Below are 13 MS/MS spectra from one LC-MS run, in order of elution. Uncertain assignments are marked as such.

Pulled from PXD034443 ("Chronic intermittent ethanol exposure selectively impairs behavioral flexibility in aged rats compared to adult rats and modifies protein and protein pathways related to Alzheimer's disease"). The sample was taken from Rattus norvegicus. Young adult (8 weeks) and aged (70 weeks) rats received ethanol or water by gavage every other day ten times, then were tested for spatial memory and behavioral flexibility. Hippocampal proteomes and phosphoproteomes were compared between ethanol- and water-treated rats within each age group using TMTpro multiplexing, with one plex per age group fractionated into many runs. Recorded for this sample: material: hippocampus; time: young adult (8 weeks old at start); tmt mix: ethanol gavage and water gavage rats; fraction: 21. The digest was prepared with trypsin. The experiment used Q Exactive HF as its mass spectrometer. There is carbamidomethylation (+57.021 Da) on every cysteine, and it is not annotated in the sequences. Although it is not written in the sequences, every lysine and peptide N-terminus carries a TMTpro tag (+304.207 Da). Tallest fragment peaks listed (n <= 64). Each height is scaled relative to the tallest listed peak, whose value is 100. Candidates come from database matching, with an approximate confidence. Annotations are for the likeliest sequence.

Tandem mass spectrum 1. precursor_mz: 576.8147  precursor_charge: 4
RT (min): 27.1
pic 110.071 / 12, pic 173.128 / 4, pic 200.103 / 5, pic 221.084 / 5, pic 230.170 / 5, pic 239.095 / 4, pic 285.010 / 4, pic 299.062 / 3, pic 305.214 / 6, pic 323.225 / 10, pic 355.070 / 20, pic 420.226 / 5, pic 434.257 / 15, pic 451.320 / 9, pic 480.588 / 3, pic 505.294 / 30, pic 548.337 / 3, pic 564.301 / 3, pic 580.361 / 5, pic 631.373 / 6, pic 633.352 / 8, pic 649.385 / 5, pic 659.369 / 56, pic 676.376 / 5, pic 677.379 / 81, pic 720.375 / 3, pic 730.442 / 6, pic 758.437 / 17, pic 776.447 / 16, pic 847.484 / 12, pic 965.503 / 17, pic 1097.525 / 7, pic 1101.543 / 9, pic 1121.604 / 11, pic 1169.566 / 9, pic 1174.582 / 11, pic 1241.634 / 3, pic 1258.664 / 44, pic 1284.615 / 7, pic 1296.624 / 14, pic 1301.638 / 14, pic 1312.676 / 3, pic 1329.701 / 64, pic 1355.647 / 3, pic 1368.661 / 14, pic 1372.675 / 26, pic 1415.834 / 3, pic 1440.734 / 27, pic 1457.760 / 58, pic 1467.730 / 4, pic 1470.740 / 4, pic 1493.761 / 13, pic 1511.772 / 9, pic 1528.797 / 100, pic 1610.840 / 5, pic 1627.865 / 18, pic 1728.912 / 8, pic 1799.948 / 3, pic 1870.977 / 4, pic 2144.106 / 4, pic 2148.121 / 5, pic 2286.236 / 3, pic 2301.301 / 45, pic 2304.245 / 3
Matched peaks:
immonium H	110.07
int(AQ)	200.10
cleaved tag	305.21
y7(3+)	420.23
b1	434.26
y1	451.32
b2	505.29
a3	548.34
y2	580.36
a4	649.39
b4-H2O	659.37
b4	677.38
y9-H2O(2+)	720.38
b5-H2O	758.44
b5	776.45
b6	847.48
y5	965.50
y6	1121.60
y7-NH3	1241.63
y7	1258.66
y8-NH3	1312.68
y8	1329.70
y9-NH3	1440.73
y9	1457.76
y10-NH3	1511.77
y10	1528.80
y11-NH3	1610.84
y11	1627.87
y12	1728.91
y13	1799.95
y14	1870.98
prec	2304.25
Candidate: EAATVAQAHRPCQEK, probability 0.99
Mass error: -0.2 ppm
Neutral mass: 2303.230 Da

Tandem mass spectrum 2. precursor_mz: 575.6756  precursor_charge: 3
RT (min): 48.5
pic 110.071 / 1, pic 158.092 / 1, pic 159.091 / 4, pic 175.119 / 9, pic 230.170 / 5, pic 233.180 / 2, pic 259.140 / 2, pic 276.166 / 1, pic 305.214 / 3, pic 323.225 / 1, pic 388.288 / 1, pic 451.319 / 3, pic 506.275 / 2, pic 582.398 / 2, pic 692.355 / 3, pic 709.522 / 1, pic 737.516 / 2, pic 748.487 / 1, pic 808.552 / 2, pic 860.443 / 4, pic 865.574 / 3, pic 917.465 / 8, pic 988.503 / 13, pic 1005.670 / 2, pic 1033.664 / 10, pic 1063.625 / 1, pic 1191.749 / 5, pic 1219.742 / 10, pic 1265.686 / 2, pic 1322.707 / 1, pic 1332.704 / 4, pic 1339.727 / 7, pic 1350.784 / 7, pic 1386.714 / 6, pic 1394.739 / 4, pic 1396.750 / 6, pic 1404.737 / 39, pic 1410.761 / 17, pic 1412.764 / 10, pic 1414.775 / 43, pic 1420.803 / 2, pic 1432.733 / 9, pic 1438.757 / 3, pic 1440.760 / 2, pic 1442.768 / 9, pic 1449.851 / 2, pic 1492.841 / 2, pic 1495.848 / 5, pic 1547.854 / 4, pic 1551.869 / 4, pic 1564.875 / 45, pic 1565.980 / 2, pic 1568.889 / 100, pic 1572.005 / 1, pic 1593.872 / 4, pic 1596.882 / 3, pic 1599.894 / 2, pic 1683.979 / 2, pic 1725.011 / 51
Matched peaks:
y1-NH3	158.09
immonium W	159.09
y1	175.12
y2-NH3	259.14
y2	276.17
cleaved tag	305.21
y4	506.28
y5	692.36
a1	709.52
b1	737.52
b2	808.55
y7	860.44
b3	865.57
y8	917.47
y9	988.50
a5	1005.67
b5	1033.66
a6	1191.75
b6	1219.74
b7	1350.78
b8	1449.85
prec	1725.01
Candidate: KAGPAWMVTR, probability 0.99
Mass error: -0.2 ppm
Neutral mass: 1724.005 Da

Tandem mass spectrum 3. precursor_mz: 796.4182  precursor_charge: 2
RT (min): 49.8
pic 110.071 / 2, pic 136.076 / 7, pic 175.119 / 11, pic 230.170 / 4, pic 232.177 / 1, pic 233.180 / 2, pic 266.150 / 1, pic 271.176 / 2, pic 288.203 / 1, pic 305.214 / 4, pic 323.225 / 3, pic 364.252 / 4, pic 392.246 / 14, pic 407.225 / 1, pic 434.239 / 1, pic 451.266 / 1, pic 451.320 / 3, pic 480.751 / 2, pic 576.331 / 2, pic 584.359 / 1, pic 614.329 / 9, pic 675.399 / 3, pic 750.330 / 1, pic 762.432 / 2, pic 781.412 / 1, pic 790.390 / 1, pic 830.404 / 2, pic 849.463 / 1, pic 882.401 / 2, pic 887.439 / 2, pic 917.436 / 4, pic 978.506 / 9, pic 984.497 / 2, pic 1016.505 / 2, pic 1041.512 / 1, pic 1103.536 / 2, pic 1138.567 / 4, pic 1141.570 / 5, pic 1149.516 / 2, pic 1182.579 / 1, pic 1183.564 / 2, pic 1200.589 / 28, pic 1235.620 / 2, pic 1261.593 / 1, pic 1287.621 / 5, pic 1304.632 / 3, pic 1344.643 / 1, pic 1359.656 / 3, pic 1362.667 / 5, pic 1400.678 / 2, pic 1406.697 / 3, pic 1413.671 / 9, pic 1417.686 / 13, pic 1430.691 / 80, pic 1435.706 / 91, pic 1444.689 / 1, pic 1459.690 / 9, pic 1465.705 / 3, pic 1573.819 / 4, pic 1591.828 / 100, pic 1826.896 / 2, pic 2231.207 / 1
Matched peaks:
immonium Y	136.08
y1	175.12
y2-NH3	271.18
y2	288.20
cleaved tag	305.21
a1	364.25
b1	392.25
y3-NH3	434.24
y3	451.27
b3	576.33
y4	614.33
b4	675.40
b5	762.43
y6	830.40
b6	849.46
y7	917.44
b7	978.51
y8	1016.51
y9	1103.54
b8	1141.57
y10-H2O	1182.58
y10-NH3	1183.56
y10	1200.59
b9	1304.63
prec	1591.83
Candidate: SPSVSSEYYIR, probability 0.99
Mass error: +0.3 ppm
Neutral mass: 1590.822 Da

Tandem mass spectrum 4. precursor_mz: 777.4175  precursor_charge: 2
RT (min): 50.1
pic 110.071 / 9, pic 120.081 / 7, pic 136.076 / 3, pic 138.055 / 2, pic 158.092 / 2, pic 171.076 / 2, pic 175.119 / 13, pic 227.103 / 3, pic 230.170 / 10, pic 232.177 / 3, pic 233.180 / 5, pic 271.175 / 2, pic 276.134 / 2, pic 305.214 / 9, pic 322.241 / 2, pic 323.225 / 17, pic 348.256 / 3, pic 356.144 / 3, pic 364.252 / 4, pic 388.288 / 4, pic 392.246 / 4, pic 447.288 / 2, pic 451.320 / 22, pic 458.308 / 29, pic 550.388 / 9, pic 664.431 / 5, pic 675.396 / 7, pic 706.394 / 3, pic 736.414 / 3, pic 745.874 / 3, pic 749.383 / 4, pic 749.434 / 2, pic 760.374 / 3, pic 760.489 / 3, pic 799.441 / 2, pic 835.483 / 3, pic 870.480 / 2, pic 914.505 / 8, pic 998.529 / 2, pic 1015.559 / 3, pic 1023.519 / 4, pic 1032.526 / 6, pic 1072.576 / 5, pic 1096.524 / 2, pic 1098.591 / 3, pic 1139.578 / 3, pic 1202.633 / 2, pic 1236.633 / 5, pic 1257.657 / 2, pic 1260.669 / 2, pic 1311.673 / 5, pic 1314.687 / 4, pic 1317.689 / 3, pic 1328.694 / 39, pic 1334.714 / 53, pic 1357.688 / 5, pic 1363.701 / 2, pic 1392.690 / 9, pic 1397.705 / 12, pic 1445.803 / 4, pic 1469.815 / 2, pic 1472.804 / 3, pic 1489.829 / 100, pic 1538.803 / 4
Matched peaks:
y1-NH3	158.09
y1	175.12
y2-NH3	271.18
cleaved tag	305.21
a1	364.25
b1	392.25
y4	458.31
y8	914.51
y9-NH3	998.53
y9	1015.56
b7-CH4SO	1032.53
b7	1096.52
y10-CH4SO	1098.59
b9-CH4SO	1202.63
Candidate: SM(+15.99)TNINDGLLR, probability 0.90
Mass error: +0.0 ppm
Neutral mass: 1552.820 Da

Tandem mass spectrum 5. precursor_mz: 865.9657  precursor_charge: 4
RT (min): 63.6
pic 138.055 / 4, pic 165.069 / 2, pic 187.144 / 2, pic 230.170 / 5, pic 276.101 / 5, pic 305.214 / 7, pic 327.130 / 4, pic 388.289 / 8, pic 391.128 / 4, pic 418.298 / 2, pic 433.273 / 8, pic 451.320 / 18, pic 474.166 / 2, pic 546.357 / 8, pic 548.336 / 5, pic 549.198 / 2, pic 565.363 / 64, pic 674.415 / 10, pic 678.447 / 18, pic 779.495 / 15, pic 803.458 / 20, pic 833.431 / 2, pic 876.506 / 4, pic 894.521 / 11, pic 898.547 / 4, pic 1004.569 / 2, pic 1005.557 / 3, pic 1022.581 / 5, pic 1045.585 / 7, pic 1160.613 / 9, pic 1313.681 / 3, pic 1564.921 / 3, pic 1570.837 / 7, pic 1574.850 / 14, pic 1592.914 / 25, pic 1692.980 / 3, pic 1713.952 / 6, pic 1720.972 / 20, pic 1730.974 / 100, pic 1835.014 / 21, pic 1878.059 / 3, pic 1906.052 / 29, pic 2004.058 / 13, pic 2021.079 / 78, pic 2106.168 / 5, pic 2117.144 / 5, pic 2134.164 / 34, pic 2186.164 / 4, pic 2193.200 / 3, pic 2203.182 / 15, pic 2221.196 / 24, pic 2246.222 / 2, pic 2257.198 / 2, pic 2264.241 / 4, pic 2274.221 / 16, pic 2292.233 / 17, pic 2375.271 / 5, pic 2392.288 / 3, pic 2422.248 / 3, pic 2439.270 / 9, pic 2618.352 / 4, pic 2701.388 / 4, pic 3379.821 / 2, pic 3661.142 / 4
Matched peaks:
int(M(+15.99)Q)	276.10
cleaved tag	305.21
int(M(+15.99)QD)	391.13
b1	433.27
y1	451.32
b2	546.36
y2-NH3	548.34
y2	565.36
b3	674.42
y3	678.45
y4	779.50
b4	803.46
y5-H2O	876.51
y5	894.52
y6-H2O	1004.57
y6-NH3	1005.56
y6	1022.58
b6	1045.59
b7	1160.61
a8	1564.92
b8	1592.91
a9	1692.98
b9	1720.97
b10	1835.01
a11	1878.06
b11	1906.05
b12-NH3	2004.06
b12	2021.08
a13	2106.17
b13-NH3	2117.14
b13	2134.16
a14	2193.20
b14-H2O	2203.18
b14	2221.20
a15	2264.24
b15-H2O	2274.22
b15	2292.23
b16-CH4SO	2375.27
b16-NH3	2422.25
b16	2439.27
b18-CH4SO	2618.35
Candidate: QLQELEDKQNADISAM(+15.99)QDTINK, probability 0.99
Mass error: -0.0 ppm
Neutral mass: 3459.834 Da

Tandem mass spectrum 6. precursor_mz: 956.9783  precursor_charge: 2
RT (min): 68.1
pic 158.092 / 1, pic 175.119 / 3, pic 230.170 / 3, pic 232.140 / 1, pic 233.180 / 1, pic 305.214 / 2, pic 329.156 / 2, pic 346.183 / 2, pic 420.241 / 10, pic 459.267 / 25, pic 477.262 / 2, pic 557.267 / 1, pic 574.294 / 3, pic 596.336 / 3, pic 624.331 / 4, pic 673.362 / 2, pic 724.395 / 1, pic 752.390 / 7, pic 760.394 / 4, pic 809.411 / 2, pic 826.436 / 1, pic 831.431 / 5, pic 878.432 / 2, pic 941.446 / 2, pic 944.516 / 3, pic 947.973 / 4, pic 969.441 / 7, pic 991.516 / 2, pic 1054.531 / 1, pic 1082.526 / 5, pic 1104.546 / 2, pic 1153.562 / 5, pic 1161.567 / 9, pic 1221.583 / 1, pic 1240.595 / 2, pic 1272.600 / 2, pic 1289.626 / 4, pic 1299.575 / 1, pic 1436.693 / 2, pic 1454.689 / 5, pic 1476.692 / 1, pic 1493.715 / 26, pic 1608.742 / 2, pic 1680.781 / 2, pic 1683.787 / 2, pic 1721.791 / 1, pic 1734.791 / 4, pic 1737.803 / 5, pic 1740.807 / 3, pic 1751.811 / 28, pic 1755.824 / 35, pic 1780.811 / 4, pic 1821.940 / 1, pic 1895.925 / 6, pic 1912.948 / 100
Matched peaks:
y1-NH3	158.09
y1	175.12
y2	232.14
cleaved tag	305.21
y3-NH3	329.16
y3	346.18
b1	420.24
y4	459.27
b2	477.26
y5-NH3	557.27
y5	574.29
a3	596.34
b3	624.33
y6	673.36
a4	724.40
b4	752.39
y7	760.39
b5	809.41
y8	831.43
a6	941.45
y9	944.52
prec-H2O(2+)	947.97
b6	969.44
a7	1054.53
b7	1082.53
y10	1104.55
b8	1153.56
y11	1161.57
b9	1240.60
y12-NH3	1272.60
y12	1289.63
y13	1436.69
b11	1454.69
y14-NH3	1476.69
y14	1493.72
prec	1912.95
Candidate: DGFQGCLASVDLNGR, probability 0.99
Mass error: -0.7 ppm
Neutral mass: 1911.942 Da

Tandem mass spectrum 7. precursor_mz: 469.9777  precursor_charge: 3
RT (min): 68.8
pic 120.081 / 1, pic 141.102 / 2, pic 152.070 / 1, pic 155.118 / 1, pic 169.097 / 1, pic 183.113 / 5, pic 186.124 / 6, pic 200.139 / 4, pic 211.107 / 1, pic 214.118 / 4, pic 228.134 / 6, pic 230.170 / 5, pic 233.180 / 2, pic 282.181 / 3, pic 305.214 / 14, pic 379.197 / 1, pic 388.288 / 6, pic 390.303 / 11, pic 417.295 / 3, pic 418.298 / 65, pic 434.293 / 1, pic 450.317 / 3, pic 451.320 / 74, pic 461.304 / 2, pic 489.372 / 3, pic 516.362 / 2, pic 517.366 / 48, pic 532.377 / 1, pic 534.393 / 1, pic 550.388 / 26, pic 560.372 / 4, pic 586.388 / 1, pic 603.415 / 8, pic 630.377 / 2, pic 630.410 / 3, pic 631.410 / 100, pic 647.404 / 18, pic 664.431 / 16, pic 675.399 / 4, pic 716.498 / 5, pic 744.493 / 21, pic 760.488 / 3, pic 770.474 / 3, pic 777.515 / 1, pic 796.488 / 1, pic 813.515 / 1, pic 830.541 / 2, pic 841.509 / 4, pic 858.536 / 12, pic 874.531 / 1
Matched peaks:
int(VN-CO)	186.12
int(NL-CO)	200.14
int(VN)	214.12
int(NL)	228.13
cleaved tag	305.21
a1	390.30
b1	418.30
y1-NH3	434.29
y1	451.32
a2	489.37
b2	517.37
y2-H2O	532.38
y2	550.39
a3	603.42
b3	631.41
y3-NH3	647.40
y3	664.43
a4	716.50
b4	744.49
y4-NH3	760.49
y4	777.52
a5	830.54
b5-NH3	841.51
b5	858.54
y5-NH3	874.53
Candidate: LVNLNVK, probability 0.90; else IVNLNVK, probability 0.10
Mass error: +0.5 ppm
Neutral mass: 1406.911 Da

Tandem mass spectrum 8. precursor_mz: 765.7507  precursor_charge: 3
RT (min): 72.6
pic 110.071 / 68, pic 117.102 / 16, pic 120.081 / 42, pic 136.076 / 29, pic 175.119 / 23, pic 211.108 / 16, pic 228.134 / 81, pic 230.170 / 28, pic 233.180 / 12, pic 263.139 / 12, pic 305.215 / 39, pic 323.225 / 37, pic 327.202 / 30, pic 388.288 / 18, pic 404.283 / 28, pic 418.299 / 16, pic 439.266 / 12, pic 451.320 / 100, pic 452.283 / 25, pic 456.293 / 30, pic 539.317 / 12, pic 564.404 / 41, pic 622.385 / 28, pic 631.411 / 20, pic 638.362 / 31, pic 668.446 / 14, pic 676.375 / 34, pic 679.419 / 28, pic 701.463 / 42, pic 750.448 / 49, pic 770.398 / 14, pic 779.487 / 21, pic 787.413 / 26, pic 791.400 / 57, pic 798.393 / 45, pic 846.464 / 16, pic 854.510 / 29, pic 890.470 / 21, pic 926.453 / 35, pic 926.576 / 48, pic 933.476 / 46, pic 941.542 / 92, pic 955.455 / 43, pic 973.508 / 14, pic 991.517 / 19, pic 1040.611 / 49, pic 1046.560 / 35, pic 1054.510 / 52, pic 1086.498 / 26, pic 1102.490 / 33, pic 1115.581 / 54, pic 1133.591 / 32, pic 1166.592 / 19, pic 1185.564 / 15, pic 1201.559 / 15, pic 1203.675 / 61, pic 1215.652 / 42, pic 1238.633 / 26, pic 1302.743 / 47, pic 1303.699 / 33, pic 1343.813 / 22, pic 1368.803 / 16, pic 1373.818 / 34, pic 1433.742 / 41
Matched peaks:
immonium H	110.07
immonium F	120.08
cleaved tag	305.22
y1	451.32
b1	452.28
y2	564.40
b2	638.36
y3	701.46
a3	770.40
b3	798.39
b4	926.45
y5	926.58
b5	1054.51
b7	1238.63
Candidate: FWCQQLAMPQHIK, probability 0.99
Mass error: -0.5 ppm
Neutral mass: 2294.230 Da

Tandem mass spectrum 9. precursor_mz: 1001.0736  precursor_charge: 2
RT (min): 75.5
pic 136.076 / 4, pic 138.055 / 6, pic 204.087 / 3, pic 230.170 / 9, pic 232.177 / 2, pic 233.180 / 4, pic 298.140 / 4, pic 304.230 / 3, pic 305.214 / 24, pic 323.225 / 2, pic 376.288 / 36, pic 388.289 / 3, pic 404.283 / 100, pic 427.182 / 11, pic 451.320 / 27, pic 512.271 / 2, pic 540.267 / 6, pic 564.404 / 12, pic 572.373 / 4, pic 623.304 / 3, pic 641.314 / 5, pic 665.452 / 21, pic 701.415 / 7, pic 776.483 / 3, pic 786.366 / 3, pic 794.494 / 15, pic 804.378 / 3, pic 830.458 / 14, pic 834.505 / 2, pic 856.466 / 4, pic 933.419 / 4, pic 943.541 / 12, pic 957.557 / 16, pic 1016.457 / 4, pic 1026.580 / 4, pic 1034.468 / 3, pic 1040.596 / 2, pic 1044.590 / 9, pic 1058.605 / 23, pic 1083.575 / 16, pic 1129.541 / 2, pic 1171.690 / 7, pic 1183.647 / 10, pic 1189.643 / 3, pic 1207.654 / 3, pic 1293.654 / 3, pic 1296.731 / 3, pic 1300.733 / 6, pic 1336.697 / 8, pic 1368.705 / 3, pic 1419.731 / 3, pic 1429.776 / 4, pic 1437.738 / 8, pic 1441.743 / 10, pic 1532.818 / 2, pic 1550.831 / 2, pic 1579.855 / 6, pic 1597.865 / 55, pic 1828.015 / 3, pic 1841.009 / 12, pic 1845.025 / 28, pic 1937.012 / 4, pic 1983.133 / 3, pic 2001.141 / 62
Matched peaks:
immonium Y	136.08
int(PAE)	298.14
cleaved tag	305.21
a1	376.29
b1	404.28
int(PAEE)	427.18
y1	451.32
int(PAEEI)	540.27
y2	564.40
b3	572.37
int(PAEEIT)	641.31
y3	665.45
b4	701.42
y4-H2O	776.48
y4	794.49
b5	830.46
b6	943.54
y5	957.56
b7-H2O	1026.58
y6-H2O	1040.60
b7	1044.59
y6	1058.61
y7	1171.69
b8-H2O	1189.64
b8	1207.65
y8	1300.73
b9	1336.70
b10-H2O	1419.73
y9	1429.78
b10	1437.74
b11-H2O	1532.82
b11	1550.83
y11-H2O	1579.86
y11	1597.87
prec	2001.14
Candidate: VPAEEITYETLK, probability 0.99
Mass error: -0.0 ppm
Neutral mass: 2000.133 Da

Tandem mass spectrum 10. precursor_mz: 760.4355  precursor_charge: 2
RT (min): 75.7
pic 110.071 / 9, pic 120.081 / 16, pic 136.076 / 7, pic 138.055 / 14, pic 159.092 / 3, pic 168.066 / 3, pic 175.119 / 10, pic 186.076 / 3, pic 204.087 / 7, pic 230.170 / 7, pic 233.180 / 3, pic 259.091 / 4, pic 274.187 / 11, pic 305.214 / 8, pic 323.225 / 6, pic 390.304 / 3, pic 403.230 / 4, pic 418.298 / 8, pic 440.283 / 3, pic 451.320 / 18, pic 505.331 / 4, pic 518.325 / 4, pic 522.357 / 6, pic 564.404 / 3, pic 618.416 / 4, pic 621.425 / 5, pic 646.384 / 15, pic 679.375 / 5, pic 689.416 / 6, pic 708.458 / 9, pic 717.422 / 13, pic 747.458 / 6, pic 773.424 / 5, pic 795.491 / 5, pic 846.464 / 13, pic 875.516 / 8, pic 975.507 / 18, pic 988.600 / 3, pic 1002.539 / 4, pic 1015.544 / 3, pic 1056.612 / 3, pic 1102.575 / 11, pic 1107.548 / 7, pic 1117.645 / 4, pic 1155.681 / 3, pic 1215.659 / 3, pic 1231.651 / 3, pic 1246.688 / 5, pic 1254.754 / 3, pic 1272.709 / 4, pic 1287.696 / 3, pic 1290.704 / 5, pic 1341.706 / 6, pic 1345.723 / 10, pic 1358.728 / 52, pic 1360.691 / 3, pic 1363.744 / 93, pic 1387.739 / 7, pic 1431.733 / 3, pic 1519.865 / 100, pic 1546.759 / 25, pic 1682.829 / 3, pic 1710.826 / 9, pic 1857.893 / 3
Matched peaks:
y1	175.12
y2	274.19
cleaved tag	305.21
a1	390.30
y3	403.23
b1	418.30
b2	505.33
b3	618.42
b4	747.46
b5	875.52
b6	988.60
y8	1015.54
y9	1102.58
b7	1117.65
b8	1246.69
prec	1519.87
Candidate: LSLEQLEEVR, probability 0.90
Mass error: -0.9 ppm
Neutral mass: 1518.856 Da

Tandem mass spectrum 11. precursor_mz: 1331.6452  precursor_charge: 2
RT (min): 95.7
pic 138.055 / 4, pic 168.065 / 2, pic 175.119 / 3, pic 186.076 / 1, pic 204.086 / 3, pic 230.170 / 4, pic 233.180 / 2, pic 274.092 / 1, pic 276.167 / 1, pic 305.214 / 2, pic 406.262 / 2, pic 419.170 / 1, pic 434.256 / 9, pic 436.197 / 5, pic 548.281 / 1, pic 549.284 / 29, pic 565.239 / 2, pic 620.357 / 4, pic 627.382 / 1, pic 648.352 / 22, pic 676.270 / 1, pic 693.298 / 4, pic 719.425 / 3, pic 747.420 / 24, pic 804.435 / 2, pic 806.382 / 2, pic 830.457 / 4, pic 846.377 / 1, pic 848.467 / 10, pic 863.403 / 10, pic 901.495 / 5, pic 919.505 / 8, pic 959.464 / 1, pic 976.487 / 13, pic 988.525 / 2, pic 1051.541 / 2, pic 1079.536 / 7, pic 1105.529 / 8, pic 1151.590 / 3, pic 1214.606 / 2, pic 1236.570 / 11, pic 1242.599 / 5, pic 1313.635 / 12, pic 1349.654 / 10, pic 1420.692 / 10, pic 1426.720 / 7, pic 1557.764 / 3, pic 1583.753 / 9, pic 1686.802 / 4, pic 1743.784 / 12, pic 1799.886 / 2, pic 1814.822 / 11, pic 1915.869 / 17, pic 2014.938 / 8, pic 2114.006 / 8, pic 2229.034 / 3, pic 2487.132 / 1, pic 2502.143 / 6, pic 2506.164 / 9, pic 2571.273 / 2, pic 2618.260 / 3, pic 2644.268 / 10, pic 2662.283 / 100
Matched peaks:
y1	175.12
y2	276.17
cleaved tag	305.21
a1	406.26
y3-NH3	419.17
b1	434.26
y3	436.20
b2	549.28
y4	565.24
a3	620.36
b3	648.35
y5-NH3	676.27
y5	693.30
a4	719.43
b4	747.42
y6	806.38
b5-H2O	830.46
y7-NH3	846.38
b5	848.47
y7	863.40
b6-H2O	901.50
b6	919.51
y8-NH3	959.46
y8	976.49
a7	1051.54
b7	1079.54
y9	1105.53
a8	1214.61
y10	1236.57
b8	1242.60
b9	1313.64
y11	1349.65
y12	1420.69
b10	1426.72
b11	1557.76
y13	1583.75
b12	1686.80
y14	1743.78
b13	1799.89
y15	1814.82
y16	1915.87
y17	2014.94
y18	2114.01
y19	2229.03
prec	2662.28
Candidate: EDVVTACYALMELGIQECTR, probability 0.99
Mass error: -0.5 ppm
Neutral mass: 2661.276 Da

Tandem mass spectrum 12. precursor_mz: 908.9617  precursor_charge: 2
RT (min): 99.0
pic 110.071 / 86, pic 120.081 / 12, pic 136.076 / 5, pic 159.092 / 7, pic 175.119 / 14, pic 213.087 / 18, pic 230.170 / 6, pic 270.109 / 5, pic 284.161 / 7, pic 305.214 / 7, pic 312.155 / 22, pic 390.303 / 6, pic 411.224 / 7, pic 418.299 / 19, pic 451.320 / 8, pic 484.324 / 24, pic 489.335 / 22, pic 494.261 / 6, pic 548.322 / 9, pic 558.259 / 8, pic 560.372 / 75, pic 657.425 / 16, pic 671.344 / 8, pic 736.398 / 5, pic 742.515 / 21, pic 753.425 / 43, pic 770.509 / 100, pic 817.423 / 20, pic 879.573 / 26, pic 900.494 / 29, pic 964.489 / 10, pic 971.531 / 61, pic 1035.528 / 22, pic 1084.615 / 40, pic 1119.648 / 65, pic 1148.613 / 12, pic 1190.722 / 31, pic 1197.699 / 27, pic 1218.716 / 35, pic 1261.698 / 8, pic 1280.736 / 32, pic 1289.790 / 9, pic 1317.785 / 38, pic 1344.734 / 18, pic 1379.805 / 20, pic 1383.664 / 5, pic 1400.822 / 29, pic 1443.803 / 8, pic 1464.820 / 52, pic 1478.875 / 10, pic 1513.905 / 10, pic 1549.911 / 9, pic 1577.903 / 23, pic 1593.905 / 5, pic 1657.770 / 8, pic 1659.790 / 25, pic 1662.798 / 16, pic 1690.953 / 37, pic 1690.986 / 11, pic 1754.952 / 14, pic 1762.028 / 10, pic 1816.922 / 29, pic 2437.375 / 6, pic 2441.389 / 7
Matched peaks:
immonium F	120.08
immonium W	159.09
y1	175.12
cleaved tag	305.21
y11	1383.66
prec	1816.92
Candidate: EMLGFSPGWFWR, probability 0.60
Neutral mass: 1815.909 Da
Probable second peptide in the scan: LAAPIHPDVVM(+15.99)LIAFPGDILM(+15.99)R [z=3] - b2 489.34, y4 548.32, b3 560.37, b4 657.43, b5 770.51, y7 817.42, y8 964.49, y9 1035.53, b8 1119.65, y10 1148.61, b9 1218.72, y11 1261.70, b10 1317.79, b11 1464.82, b12 1577.90, b13 1690.99, b14 1762.03

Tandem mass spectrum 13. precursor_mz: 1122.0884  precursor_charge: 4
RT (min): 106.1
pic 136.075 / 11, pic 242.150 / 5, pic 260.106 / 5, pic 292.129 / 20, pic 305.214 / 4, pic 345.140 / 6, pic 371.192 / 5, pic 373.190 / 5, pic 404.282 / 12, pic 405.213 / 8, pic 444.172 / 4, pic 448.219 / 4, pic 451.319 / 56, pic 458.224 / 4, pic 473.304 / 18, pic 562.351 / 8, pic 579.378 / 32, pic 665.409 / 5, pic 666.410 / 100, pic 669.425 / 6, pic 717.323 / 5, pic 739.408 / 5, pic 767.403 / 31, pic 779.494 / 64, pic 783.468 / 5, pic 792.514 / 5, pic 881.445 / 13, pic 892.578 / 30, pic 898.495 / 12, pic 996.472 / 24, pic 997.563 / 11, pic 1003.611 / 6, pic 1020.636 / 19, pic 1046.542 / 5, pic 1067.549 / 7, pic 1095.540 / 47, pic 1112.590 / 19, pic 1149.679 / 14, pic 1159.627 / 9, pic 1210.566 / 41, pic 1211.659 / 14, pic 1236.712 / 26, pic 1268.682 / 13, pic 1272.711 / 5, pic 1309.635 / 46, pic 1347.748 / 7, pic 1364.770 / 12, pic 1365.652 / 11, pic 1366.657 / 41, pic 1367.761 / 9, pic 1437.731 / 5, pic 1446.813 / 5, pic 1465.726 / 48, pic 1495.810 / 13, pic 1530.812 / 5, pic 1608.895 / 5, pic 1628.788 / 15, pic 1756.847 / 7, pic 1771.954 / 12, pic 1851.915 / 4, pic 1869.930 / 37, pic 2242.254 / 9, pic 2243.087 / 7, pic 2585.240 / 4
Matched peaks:
cleaved tag	305.21
y1	451.32
y4	792.51
b6	1046.54
b7	1159.63
b8	1272.71
y10	1446.81
Candidate: ELQQENIINFFEDNFVPEINVTTPSQNEVLEVK, probability 0.60
Neutral mass: 4484.324 Da